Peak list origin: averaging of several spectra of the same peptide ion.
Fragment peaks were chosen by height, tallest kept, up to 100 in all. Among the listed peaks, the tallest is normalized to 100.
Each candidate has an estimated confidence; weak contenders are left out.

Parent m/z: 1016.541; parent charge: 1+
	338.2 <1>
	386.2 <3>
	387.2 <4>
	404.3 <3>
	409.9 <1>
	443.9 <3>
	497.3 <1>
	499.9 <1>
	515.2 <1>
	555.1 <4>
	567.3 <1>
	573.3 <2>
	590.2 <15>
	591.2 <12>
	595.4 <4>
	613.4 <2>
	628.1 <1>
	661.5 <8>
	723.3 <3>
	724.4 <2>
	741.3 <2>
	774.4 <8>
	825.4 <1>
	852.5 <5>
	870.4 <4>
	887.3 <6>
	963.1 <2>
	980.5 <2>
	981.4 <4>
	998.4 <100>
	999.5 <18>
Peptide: ELLAWQEK, probability 99%
Calculated monoisotopic mass: 1015.5338 Da; Intensity explained: 60%; Protein's organism: Escherichia coli; Residues the ladder does not order: E1-L2, L3-A4, W5-K8
Interpreted peaks: 998.4 [parent-H2O] | 590.2 [y4] | 774.4 [y6] | 852.5 [b7-H2O] | 595.4 [b5-H2O] | 723.3 [b6-H2O]

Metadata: The sample was taken from Escherichia coli. Fragmentation: CID. Low-resolution MS/MS; allow 0.5 m/z on fragment masses.